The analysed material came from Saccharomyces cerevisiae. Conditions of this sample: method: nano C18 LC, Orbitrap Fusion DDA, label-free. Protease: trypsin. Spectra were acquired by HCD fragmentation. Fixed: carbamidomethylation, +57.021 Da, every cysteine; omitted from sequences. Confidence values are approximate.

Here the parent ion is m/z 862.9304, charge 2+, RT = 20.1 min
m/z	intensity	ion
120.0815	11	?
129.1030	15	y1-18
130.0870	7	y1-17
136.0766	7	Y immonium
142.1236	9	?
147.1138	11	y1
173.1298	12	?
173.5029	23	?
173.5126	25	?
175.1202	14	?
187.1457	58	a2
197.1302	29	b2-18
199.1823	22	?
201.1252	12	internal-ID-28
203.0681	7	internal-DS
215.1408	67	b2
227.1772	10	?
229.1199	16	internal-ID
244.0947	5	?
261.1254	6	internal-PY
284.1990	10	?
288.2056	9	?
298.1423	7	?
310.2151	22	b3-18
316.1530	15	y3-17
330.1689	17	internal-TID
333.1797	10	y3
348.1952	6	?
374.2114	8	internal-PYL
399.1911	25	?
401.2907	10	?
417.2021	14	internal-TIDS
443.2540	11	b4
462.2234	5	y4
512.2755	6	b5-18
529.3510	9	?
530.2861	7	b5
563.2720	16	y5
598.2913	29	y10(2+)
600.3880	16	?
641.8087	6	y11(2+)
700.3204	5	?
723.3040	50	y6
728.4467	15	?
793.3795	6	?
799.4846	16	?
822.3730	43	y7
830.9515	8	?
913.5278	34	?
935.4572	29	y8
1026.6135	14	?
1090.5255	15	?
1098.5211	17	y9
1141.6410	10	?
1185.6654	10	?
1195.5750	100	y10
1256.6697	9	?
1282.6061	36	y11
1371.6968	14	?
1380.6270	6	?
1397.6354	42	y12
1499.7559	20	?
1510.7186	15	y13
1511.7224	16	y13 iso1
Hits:
1) ITIDSPYLVCTEGEK: 0.99
Chemical formula: C75H121N17O27S
Calculated mass: 1723.8339 Da
Precursor error: +7.2 ppm
From protein: Ribosome assembly factor MRT4 (MRT4, P33201)
Species: Saccharomyces cerevisiae
Neutral mass: 1723.846 Da
Order not shown by the fragments: I1-T2, G13-E14